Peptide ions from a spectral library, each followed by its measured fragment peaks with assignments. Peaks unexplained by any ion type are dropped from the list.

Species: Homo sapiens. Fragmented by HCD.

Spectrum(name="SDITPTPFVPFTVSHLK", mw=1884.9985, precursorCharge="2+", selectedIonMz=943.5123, masses=[1469.814,1372.753,1271.716,1174.669,1027.593,928.525,785.932,735.416,636.360,542.297,484.291,417.198,399.185,344.197,316.150,245.128,217.133,215.139,199.108,171.113], heights=[61,7,62,7,13,100,9,10,28,10,9,34,9,15,20,20,8,11,9,10], ion=["y13","y12","y11","y10","y9","y8","y14++","y13++","y11++","int PTPFV","y4","b4","b4-H2O","int PFV","b3","int PF","int PF-CO","int IT","int TP","int TP-CO"])
Assignment confidence: 0.90

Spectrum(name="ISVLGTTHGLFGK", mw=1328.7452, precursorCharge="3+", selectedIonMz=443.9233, masses=[1030.571,917.486,899.476,860.463,759.417,658.369,608.838,565.322,521.310,515.789,506.784,459.247,450.241,430.736,380.213,351.205,329.688,300.193,282.182,213.160,204.135,201.124,187.108,186.124,185.165,183.113,173.129,147.113,130.087,129.103,120.081,110.072], heights=[52,100,16,17,26,38,23,16,36,85,20,64,15,13,10,21,13,10,19,10,27,34,50,7,32,8,39,12,9,17,9,7], ion=["y10","y9","y9-H2O","y8","y7","y6","y12++","y11++","y5","y10++","y10-H2O++","y9++","y9-H2O++","y8++","y7++","y3","y6++","b3","b3-H2O","int VL","y2","b2","y2-NH3","y2-H2O","int VL-CO","b2-H2O","a2","y1","y1-NH3","y1-H2O","imm. F","imm. H"])
Assignment confidence: 0.99

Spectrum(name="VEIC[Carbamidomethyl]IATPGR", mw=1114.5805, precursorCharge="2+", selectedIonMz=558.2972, masses=[887.476,774.391,614.361,501.275,483.265,430.238,387.699,329.192,312.164,274.121,246.127,229.118,201.123,175.119], heights=[58,100,68,77,9,24,8,26,11,23,12,68,45,13], ion=["y8","y7","y6","y5","y5-H2O","y4","y7++","y3","y3-NH3","int IC[Carbamidomethyl]","int IC[Carbamidomethyl]-CO","b2","a2","y1"])
Assignment confidence: 0.99

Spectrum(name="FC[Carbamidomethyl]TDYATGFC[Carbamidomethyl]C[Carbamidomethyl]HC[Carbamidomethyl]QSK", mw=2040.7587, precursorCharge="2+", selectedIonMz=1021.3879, masses=[1126.422,979.355,819.325,659.294,524.181,522.235,380.145,377.113,359.102,308.107,280.112,234.145,136.076,120.081], heights=[25,43,28,41,34,55,15,54,23,100,23,21,22,88], ion=["y8","y7","y6","y5","b4","y4","int TDY","int C[Carbamidomethyl]TD","int C[Carbamidomethyl]TD-H2O","b2","a2","y2","imm. Y","imm. F"])
Assignment confidence: 0.99

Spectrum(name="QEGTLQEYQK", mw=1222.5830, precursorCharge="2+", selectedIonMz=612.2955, masses=[1095.531,1077.527,966.489,948.476,909.465,808.422,695.334,678.313,677.328,603.298,567.275,438.233,371.193,353.181,258.146,258.108,257.160,242.149,241.082,240.097,215.139,197.128,147.113,136.076,130.086,129.102], heights=[23,35,46,22,19,44,72,54,32,19,55,38,28,100,31,36,20,54,25,49,64,79,50,60,37,55], ion=["y9","y9-H2O","y8","y8-H2O","y7","y6","y5","y5-NH3","y5-H2O","precursor-H2O++","y4","y3","int LQE","int LQE-H2O","y2-NH3","b2","y2-H2O","int LQ","b2-NH3","b2-H2O","int TL","int TL-H2O","y1","imm. Y","y1-NH3","y1-H2O"])
Assignment confidence: 0.90

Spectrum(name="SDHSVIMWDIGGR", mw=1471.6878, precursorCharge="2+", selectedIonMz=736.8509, masses=[1133.577,1071.455,1046.545,947.475,834.391,770.349,727.845,703.351,639.310,635.819,626.815,621.299,526.225,517.274,508.215,498.232,427.157,409.146,402.245,399.162,340.125,322.114,289.161,225.098,213.160,185.165,175.119,110.071], heights=[80,6,51,100,73,12,28,37,26,27,21,7,30,18,49,8,47,30,69,8,49,30,16,16,12,22,7,41], ion=["y10","b9","y9","y8","y7","b7","precursor-H2O++","y6","b6","y11++","y11-H2O++","b6-H2O","b5","y5","b5-H2O","a5","b4","b4-H2O","y4","a4","b3","b3-H2O","y3","int HS","int VI","int VI-CO","y1","imm. H"])
Assignment confidence: 0.99